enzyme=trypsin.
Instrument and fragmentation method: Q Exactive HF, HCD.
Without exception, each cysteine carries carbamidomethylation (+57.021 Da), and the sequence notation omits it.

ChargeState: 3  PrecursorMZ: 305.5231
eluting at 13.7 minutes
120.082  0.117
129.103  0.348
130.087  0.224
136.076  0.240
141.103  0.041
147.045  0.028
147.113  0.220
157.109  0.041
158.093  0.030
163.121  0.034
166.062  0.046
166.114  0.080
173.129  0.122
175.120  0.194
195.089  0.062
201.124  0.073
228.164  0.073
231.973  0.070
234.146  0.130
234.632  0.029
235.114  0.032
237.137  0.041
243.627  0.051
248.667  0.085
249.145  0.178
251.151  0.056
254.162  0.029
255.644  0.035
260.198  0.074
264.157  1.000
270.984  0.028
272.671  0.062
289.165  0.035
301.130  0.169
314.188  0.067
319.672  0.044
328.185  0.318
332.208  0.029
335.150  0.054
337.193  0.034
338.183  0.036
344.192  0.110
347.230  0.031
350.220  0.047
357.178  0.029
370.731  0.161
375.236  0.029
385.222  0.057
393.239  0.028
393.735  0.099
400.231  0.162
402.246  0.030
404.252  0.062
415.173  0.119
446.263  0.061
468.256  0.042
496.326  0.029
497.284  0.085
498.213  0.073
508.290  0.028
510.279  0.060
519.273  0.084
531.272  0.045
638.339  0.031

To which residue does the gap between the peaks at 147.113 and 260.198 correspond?
The separation is 113.085, consistent with leucine or isoleucine (L/I) at residue mass 113.084.

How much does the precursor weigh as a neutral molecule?
913.547 Da = 3 × (m/z − 1.00728).

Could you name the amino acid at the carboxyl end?
K (lysine).

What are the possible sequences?
RRVDQLK
Estimated confidence: 95%
Other candidates: -

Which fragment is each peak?
129.103,y1-H2O
130.087,y1-NH3
147.113,y1
157.109,b2(2+)
255.644,b4-NH3(2+)
260.198,y2
264.157,b4(2+)
319.672,b5-NH3(2+)
328.185,b5(2+)
357.178,int. DQL
510.279,b4-NH3
638.339,b5-NH3